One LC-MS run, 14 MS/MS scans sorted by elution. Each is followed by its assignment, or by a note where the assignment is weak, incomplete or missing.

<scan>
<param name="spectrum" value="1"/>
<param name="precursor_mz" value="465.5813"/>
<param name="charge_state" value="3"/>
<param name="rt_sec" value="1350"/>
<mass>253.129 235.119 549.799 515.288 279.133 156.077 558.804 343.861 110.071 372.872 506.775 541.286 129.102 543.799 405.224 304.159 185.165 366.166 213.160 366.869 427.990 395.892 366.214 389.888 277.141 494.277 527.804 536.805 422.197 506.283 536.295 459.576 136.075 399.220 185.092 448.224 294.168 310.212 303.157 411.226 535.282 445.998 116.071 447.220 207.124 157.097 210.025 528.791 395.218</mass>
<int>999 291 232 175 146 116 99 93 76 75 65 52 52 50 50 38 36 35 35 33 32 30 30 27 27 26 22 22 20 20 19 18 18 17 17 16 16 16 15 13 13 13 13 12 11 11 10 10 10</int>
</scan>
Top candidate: RRPRPPGPDSPY (30%)
Ions assigned: imm. Y (136.075), y2+ (279.133), y3+ (366.166), precursor-H2O+++ (459.576), b9-H2O++ (506.283), b9-NH3++ (506.775), b9++ (515.288), b10-H2O++ (549.799), b10++ (558.804)

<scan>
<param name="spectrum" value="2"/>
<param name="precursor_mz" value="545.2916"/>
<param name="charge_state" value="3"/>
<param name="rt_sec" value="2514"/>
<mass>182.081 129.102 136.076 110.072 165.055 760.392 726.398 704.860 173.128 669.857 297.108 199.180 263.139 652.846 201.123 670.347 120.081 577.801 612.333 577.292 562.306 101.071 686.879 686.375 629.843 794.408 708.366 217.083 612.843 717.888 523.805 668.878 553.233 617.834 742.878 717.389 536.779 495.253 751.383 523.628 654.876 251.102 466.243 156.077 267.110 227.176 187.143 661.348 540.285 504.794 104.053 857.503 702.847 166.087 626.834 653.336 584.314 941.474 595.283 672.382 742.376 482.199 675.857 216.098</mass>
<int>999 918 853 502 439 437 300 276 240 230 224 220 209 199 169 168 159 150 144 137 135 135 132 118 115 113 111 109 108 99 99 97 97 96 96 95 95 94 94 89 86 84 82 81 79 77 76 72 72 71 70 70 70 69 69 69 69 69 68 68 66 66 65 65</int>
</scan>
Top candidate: ISQHEAKIKSLTDY selected as M+1 (99%)
Ions assigned: imm. Q (101.071), imm. H (110.072), imm. Y (136.076), a2+ (173.128), y1+ (182.081), b2+ (201.123), int(SQ) (216.098), int(TD) (217.083), int(HE) (267.110), y2+ (297.108), b4+ (466.243), int(SQHE) (482.199), y10++ (584.314), b5+ (595.283), y11++ (652.846), b12++ (668.878), b13-H2O++ (717.389), b13-NH3++ (717.888), b13++ (726.398), y13-H2O++ (751.383), y13++ (760.392), b7+ (794.408)

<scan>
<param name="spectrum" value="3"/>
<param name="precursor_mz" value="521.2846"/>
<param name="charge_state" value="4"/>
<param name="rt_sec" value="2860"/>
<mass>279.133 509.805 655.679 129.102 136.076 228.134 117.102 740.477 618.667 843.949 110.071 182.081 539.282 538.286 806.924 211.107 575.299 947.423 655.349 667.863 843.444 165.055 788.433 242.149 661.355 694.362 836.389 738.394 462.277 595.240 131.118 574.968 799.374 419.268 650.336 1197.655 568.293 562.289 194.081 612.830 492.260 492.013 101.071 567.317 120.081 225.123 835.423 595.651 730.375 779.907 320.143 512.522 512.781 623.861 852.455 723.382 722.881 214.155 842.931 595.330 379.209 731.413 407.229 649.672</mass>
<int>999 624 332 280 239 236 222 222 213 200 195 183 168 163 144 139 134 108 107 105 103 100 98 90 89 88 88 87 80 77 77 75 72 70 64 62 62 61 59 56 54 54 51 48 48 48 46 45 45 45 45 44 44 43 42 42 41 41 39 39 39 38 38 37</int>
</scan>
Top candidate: VQLQHNDIDKRVEVKPY selected as M+1 (98%)
Ions assigned: imm. Q (101.071), imm. H (110.071), imm. Y (136.076), y1+ (182.081), b2-NH3+ (211.107), int(QL-CO) (214.155), b2+ (228.134), int(QL) (242.149), y2+ (279.133), int(LQH) (379.209), y3+ (407.229), y8++ (509.805), y13+++ (538.286), y9++ (567.317), y15+++ (618.667), y10++ (623.861), y16+++ (661.355), y12++ (738.394), b13-NH3++ (779.907), y13++ (806.924)

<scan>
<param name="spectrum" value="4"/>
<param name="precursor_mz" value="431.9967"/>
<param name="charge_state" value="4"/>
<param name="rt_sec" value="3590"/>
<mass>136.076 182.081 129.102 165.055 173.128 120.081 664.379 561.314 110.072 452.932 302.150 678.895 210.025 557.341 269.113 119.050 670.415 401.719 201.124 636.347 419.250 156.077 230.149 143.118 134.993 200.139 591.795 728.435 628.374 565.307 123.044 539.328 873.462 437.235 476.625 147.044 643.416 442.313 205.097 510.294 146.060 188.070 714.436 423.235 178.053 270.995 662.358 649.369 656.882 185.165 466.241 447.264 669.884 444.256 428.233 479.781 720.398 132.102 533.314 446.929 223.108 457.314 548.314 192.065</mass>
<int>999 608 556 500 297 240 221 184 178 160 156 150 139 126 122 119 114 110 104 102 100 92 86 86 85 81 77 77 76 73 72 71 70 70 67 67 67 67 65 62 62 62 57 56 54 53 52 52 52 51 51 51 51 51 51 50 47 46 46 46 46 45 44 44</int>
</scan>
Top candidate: TKKVTEDALIRTVSY selected as M+1 (99%)
Ions assigned: imm. Y (136.076), y1+ (182.081), b2+ (230.149), y2+ (269.113), b7++ (401.719), b11+++ (419.250), b8-H2O++ (428.233), b8++ (437.235), int(RTVS) (444.256), b12+++ (452.932), b4+ (457.314), b11++ (628.374), b12-H2O++ (669.884), b12++ (678.895), y6-H2O+ (720.398), b13++ (728.435), b8+ (873.462)

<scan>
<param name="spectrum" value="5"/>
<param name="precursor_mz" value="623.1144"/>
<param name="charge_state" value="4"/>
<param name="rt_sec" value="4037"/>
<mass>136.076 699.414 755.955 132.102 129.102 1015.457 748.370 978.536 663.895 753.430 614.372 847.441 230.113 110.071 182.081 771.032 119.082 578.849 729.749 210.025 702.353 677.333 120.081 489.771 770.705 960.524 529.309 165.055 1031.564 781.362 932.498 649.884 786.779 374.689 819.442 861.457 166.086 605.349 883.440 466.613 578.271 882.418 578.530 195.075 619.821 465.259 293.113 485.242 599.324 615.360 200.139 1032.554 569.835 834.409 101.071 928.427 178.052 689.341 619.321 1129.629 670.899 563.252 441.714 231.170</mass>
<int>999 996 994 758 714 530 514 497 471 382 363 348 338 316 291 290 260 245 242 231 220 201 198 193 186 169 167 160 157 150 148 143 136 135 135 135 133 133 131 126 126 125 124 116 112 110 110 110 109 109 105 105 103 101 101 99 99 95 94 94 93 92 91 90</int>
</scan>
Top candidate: GGKRTSDKVKVAVAIPNRPPDAVL selected as M+1 (90%)
Ions assigned: y1+ (132.102), y2+ (231.170), b9++ (465.259), b14+++ (466.613), y9++ (489.771), b10++ (529.309), b11-H2O++ (569.835), b11++ (578.849), b12-H2O++ (605.349), b13++ (663.895), int(PNRPPD) (677.333), b14++ (699.414), b7+ (702.353), b21+++ (729.749), b22+++ (753.430), b15++ (755.955), y9-H2O+ (960.524), y9+ (978.536), b22++ (1129.629)

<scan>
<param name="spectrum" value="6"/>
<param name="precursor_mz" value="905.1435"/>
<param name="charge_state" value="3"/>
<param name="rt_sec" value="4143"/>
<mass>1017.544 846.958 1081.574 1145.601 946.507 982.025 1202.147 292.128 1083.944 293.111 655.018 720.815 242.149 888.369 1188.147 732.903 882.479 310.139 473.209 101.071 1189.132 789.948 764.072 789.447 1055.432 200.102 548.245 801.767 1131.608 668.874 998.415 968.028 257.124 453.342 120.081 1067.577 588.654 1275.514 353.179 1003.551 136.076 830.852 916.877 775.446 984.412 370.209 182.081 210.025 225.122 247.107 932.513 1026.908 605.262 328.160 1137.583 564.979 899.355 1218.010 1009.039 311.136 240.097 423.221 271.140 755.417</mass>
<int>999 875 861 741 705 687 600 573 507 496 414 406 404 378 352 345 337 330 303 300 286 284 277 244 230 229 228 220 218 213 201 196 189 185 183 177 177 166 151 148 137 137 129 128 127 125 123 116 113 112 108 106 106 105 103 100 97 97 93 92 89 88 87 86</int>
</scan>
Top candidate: RITPTQQQRQVQLDAQAAQQLQY selected as M+1 (99%)
Ions assigned: imm. Q (101.071), imm. Y (136.076), y1+ (182.081), int(AQ) (200.102), int(QL) (242.149), int(QQ) (257.124), int(AQA) (271.140), y2-H2O+ (292.128), y2-NH3+ (293.111), y2+ (310.139), int(AQQ) (328.160), int(QQL) (370.209), y3+ (423.221), b11++ (668.874), b12++ (732.903), b13++ (789.447), b13++ isotope (789.948), b14++ (846.958), b15++ (882.479), b16++ (946.507), b17++ (982.025), b18-NH3++ (1009.039), b18++ (1017.544), b19++ (1081.574), b20++ (1145.601), b21++ (1202.147)

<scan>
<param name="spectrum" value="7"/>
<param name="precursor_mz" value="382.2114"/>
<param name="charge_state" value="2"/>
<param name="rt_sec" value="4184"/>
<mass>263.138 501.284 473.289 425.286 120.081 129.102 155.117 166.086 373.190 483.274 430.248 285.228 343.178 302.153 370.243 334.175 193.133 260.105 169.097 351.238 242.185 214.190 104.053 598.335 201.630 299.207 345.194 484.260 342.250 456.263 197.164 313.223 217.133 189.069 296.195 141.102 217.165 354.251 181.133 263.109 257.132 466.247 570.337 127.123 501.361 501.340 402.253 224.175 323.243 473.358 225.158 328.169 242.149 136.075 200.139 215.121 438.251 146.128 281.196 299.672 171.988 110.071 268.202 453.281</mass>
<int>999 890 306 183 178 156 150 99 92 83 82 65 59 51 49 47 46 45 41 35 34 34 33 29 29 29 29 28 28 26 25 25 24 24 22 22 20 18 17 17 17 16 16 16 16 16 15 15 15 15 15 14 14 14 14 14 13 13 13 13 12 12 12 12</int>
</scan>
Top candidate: KLGMAPF (99%)
Ions assigned: imm. M (104.053), imm. F (120.081), int(AP-CO) (141.102), y1+ (166.086), int(AP) (169.097), int(GM) (189.069), a2+ (214.190), b2-H2O+ (224.175), b2-NH3+ (225.158), b2+ (242.185), int(GMA) (260.105), y2+ (263.138), b3-H2O+ (281.196), b3+ (299.207), b6++ (299.672), int(LGM) (302.153), y3+ (334.175), int(LGMA) (373.190), a4+ (402.253), b4+ (430.248), a5+ (473.289), b5-H2O+ (483.274), b5-NH3+ (484.260), b5+ (501.284), b6+ (598.335)

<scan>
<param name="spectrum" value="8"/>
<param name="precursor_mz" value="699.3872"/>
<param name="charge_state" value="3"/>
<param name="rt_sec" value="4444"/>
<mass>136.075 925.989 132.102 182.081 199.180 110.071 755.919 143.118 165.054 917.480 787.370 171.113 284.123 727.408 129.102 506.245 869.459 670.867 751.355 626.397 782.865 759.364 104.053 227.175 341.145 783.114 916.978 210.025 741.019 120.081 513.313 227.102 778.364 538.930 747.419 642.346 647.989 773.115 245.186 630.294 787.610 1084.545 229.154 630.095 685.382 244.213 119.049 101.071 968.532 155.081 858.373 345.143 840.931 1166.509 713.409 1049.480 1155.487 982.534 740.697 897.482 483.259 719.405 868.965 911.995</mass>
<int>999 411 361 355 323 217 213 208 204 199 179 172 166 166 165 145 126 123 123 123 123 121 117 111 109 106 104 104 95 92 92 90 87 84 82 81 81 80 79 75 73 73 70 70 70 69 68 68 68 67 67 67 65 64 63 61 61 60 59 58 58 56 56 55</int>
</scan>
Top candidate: AVVSRIKQESNQIGPEGGIL selected as M+1 (99%)
Ions assigned: imm. Q (101.071), y1+ (132.102), a2+ (143.118), b2+ (171.113), y2-H2O+ (227.175), y2+ (245.186), int(GPE) (284.123), int(GPEG) (341.145), b5+ (513.313), b6+ (626.397), y7+ (642.346), b12++ (670.867), b13++ (727.408), b14++ (755.919), b16++ (868.965), b16++ isotope (869.459), b17++ (897.482), b18-H2O++ (916.978), b18-NH3++ (917.480), b18++ (925.989), b19++ (982.534)

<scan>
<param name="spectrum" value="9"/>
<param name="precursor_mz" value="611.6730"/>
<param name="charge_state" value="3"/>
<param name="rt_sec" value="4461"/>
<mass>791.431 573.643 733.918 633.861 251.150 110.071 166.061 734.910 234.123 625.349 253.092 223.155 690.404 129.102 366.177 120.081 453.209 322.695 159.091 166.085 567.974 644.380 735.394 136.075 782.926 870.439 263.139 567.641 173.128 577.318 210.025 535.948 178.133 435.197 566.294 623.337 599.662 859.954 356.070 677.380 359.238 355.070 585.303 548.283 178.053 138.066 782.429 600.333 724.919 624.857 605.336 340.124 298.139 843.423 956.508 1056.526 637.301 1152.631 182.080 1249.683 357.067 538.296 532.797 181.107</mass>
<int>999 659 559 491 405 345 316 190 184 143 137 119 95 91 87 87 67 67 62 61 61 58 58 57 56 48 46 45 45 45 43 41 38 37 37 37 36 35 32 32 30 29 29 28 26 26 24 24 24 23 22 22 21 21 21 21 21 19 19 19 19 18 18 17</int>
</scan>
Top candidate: IHDSLPPVLTDRERAL selected as M+1 (90%)
Ions assigned: imm. H (110.071), a2+ (223.155), b2+ (251.150), int(HD) (253.092), y5++ (322.695), int(HDS) (340.124), y3+ (359.238), b3+ (366.177), b4-H2O+ (435.197), b4+ (453.209), a5+ (538.296), b5-H2O+ (548.283), b5+ (566.294), y15+++ (573.643), precursor-H2O+++ (605.336), int(PPVLTD) (623.337), y11-H2O++ (624.857), y11-NH3++ (625.349), y11++ (633.861), y5+ (644.380), y12++ (690.404), y13-H2O++ (724.919), y13++ (733.918), y14-H2O++ (782.429), y14-NH3++ (782.926), y14++ (791.431), y7-NH3+ (843.423), y15++ (859.954), y8-NH3+ (956.508), y10-NH3+ (1152.631), y11-NH3+ (1249.683)

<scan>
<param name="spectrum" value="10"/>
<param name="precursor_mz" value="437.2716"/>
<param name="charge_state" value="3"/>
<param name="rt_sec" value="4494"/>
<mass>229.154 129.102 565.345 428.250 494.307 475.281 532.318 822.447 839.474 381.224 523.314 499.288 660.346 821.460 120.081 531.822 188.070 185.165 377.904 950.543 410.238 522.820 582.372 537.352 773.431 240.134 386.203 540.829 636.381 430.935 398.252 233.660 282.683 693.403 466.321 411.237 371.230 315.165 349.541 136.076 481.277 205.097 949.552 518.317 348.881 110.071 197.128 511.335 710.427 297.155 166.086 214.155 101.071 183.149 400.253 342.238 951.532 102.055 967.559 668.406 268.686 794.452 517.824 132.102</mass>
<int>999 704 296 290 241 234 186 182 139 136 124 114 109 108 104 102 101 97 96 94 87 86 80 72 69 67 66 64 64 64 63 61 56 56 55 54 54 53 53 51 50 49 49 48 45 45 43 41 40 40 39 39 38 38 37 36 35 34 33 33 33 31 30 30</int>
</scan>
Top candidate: QLRIAAGEKIPL selected as M+1 (99%)
Ions assigned: a1+ (101.071), imm. E (102.055), y1+ (132.102), a2+ (214.155), y2+ (229.154), b5-H2O++ (282.683), int(GEK-H2O) (297.155), int(GEK) (315.165), y3+ (342.238), int(EKI) (371.230), b3-NH3+ (381.224), int(AGEK) (386.203), b3+ (398.252), b8-H2O++ (411.237), int(GEKI) (428.250), precursor-H2O+++ (430.935), b9-H2O++ (475.281), b4-NH3+ (494.307), b4+ (511.335), b10-H2O++ (531.822), b10-NH3++ (532.318), b10++ (540.829), b5-NH3+ (565.345), b5+ (582.372), b6-NH3+ (636.381), b7-NH3+ (693.403), b7+ (710.427), b8-H2O+ (821.460), b8-NH3+ (822.447), b8+ (839.474), b9-H2O+ (949.552), b9-NH3+ (950.543), b9+ (967.559)

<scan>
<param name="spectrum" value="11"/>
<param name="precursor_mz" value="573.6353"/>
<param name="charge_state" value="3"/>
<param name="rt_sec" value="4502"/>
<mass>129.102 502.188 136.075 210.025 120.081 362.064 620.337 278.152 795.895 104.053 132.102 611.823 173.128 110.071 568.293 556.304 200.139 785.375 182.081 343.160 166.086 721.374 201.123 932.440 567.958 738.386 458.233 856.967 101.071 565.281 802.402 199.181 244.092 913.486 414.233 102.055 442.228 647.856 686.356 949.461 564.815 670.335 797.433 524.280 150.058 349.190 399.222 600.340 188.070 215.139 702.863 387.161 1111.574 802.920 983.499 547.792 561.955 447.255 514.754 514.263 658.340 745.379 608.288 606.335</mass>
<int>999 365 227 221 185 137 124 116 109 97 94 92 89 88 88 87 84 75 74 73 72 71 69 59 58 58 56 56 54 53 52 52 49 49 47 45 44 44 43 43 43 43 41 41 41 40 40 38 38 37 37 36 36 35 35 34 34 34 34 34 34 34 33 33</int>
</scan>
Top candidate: KDVDRIVGLDQMAKM (99%)
Ions assigned: imm. Q (101.071), imm. M (104.053), y1+ (150.058), y2+ (278.152), y3+ (349.190), b10-NH3++ (547.792), b10++ (556.304), precursor-NH3+++ (567.958), precursor-NH3+++ isotope (568.293), y5+ (608.288), b11-NH3++ (611.823), b11++ (620.337), b13++ (721.374), y13++ (738.386), y14++ (795.895)

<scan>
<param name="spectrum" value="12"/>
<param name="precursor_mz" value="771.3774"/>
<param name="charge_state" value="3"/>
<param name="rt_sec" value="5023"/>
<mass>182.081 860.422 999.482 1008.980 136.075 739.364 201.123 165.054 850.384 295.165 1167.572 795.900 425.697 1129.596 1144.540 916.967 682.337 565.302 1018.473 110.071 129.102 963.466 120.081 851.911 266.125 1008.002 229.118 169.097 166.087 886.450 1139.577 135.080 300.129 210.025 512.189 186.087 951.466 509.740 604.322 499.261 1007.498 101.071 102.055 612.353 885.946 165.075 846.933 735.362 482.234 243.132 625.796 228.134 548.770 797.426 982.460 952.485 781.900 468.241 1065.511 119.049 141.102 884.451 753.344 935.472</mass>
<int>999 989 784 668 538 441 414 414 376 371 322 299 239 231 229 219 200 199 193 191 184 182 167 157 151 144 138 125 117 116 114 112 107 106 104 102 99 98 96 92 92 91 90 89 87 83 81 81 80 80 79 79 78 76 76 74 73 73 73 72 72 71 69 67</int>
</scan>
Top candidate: DINRLGQSDPAPLQHQMDIY selected as M+1 (99%)
Ions assigned: imm. Q (101.071), imm. H (110.071), imm. Y (136.075), int(PA-CO) (141.102), int(PA) (169.097), y1+ (182.081), int(GQ) (186.087), a2+ (201.123), int(IN) (228.134), b2+ (229.118), int(QH) (266.125), y2+ (295.165), b4-NH3+ (482.234), b4+ (499.261), int(HQMD) (512.189), b10++ (548.770), int(PLQHQ) (604.322), int(PLQHQM) (735.362), b7+ (797.426), y15++ (850.384), b8+ (884.451), b16++ (885.946), b16++ isotope (886.450), b17++ (951.466), b9-NH3+ (982.460), b9+ (999.482), b18++ (1008.980), b19++ (1065.511), a11+ (1139.577), y9+ (1144.540), b11+ (1167.572)

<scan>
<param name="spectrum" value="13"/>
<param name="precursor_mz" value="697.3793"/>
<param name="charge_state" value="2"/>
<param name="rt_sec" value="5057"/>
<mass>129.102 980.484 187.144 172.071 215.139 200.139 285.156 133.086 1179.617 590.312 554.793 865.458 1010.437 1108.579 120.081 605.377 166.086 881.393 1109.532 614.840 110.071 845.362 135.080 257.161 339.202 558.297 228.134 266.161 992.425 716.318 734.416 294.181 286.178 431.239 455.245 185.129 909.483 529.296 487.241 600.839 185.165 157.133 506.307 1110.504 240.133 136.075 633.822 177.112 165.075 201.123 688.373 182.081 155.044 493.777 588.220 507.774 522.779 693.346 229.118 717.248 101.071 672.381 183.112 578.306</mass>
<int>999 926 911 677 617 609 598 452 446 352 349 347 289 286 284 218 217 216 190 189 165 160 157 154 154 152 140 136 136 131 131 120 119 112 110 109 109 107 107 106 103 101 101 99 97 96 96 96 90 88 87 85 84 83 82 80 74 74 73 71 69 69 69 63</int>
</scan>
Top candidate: TLAKN[+0.9840]MEVRAIF (99%)
Ions assigned: imm. F (120.081), int(LA-CO) (157.133), y1+ (166.086), int(LA) (185.129), a2+ (187.144), int(AK) (200.139), int(EV-CO) (201.123), b2+ (215.139), int(EV) (229.118), b3+ (286.178), y4+ (506.307), b9++ (522.779), b5+ (529.296), y9++ (554.793), b10++ (558.297), y10++ (590.312), y5+ (605.377), b11++ (614.840), precursor-H2O++ (688.373), y6+ (734.416), y7+ (865.458), y8+ (980.484), y9+ (1108.579), y10+ (1179.617)

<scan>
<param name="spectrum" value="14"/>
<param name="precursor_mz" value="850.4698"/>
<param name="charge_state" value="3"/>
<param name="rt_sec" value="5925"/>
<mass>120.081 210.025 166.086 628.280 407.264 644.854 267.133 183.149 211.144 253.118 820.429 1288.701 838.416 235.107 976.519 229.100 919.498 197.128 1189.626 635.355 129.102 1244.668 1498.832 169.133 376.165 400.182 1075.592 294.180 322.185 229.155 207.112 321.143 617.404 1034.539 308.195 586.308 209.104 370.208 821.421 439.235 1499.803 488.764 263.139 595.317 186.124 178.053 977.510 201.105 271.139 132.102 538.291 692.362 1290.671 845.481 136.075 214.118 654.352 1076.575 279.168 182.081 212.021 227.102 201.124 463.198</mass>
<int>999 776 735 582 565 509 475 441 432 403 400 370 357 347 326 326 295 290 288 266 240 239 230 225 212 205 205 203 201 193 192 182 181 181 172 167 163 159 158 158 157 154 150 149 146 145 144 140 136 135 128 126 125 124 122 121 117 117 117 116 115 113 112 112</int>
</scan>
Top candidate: AHLVDVGQVGVNVP[+15.9949]IPVPLPMFSF selected as M+1 (55%) / AHLVDVGQVGVNVPIP[+15.9949]VPLPMFSF selected as M+1 (35%)
The doubt is over which residue is modified.
Ions assigned for the leading candidate: imm. F (120.081), y1+ (166.086), int(PV-CO) (169.133), int(IP-CO) (183.149), int(VN-CO) (186.124), int(PV) (197.128), int(PM-CO) (201.105), b2+ (209.104), int(IP) (211.144), int(VN) (214.118), int(PM) (229.100), y2-H2O+ (235.107), y2+ (253.118), int(GVN) (271.139), int(PVP) (294.180), int(PLP) (308.195), b3+ (322.185), int(VGVN) (370.208), int(PMF) (376.165), y3+ (400.182), int(IPVP) (407.264), int(PLPM) (439.235), int(PMFS) (463.198), b10++ (488.764), b11++ (538.291), b12-H2O++ (586.308), b12++ (595.317), y5+ (628.280), b6+ (635.355), b13++ (644.854), b8+ (820.429), y7+ (838.416), b9+ (919.498), b10+ (976.519), y9+ (1034.539), b11+ (1075.592), b12+ (1189.626), b13+ (1288.701)

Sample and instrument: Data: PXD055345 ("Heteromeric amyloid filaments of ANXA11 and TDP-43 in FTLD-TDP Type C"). Source species: Homo sapiens. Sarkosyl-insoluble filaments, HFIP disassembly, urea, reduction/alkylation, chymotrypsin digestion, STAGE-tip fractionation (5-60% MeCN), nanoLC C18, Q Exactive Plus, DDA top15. Sample conditions: material: prefrontal cortex, sarkosyl-insoluble filament extract; clinical group: FTLD-TDP type C; extract: sarkosyl-insoluble, chymotrypsin digest; fraction: 4. The proteins underwent chymotrypsin digestion. Fragment spectra were generated by HCD and measured on Q Exactive Plus.